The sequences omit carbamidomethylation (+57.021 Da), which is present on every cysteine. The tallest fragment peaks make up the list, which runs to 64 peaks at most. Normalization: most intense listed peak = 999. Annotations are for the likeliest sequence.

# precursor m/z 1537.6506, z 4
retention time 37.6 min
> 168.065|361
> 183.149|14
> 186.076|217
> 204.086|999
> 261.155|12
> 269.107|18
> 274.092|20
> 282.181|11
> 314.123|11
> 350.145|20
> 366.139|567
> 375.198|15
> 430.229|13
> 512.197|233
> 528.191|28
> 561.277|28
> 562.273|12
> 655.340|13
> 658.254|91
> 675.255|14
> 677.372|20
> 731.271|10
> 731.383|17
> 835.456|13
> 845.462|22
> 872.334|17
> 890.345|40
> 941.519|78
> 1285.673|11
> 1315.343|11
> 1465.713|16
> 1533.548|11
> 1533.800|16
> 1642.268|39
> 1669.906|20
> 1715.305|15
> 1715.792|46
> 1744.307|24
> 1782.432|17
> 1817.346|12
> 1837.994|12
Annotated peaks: none made
Assignment: not identified

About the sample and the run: Cleaved with trypsin. MS2 fragmentation method: HCD.